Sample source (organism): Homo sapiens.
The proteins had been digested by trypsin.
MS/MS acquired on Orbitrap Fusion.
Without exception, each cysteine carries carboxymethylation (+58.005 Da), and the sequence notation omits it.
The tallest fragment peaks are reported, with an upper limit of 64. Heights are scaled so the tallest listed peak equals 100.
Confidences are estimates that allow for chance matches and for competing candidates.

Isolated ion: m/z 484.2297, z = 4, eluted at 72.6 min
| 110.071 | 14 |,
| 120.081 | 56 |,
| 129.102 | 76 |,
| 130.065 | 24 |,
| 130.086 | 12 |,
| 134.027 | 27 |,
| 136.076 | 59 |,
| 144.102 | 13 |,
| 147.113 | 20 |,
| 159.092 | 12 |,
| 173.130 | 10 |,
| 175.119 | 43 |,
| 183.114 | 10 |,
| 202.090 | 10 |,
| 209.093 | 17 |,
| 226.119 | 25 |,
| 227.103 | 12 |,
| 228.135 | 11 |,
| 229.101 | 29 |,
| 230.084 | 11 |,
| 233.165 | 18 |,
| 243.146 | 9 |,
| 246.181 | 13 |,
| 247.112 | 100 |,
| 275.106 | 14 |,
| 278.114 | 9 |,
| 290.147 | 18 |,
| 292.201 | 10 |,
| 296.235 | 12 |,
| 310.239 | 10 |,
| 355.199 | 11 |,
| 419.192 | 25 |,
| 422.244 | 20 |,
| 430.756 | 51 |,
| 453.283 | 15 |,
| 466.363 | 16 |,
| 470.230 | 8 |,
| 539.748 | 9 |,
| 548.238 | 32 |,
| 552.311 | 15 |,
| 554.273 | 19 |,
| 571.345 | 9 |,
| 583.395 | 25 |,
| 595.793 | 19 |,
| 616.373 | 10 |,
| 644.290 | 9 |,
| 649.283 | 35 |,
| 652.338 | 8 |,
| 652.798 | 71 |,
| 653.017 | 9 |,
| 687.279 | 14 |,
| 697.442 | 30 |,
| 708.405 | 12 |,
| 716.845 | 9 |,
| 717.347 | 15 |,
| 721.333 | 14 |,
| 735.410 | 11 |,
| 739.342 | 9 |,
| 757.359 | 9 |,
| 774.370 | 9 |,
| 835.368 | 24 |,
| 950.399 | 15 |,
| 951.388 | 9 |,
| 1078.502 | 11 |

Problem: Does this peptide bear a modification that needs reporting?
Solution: The answer is no.

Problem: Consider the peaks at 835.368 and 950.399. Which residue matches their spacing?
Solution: Here the gap is 115.031, a match for aspartate (D) with its residue mass of 115.027.

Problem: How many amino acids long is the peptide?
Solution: It contains 15 residues.

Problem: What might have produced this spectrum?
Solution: CLLNKPEKDWTEEDR (confidence 99%)

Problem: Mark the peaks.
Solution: 134.027 -> a1+, 159.092 -> W immonium, 175.119 -> y1+, 247.112 -> a2+, 275.106 -> b2+, 290.147 -> y2+, 355.199 -> KPE internal, 419.192 -> y3+, 453.283 -> LNKP internal, 470.230 -> PEKD internal, 539.748 -> y8++, 548.238 -> y4+, 644.290 -> y10-NH3++, 649.283 -> y5+, 652.798 -> y10++, 716.845 -> y11++, 717.347 -> y11++ isotope, 757.359 -> PEKDWT internal, 835.368 -> y6+, 950.399 -> y7+, 1078.502 -> y8+

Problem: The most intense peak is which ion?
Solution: The ion at m/z 247.112 is a2+, corresponding to the first 2 residues (CL), charge 1+, minus CO.

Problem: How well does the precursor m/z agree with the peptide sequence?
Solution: The error is +0.5 ppm relative to the theoretical m/z of 484.2295.

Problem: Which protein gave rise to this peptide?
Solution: MICAL-like protein 1 (MICALL1, Q8N3F8), residues 764 to 778.

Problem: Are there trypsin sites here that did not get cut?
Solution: The peptide has 1, after K8.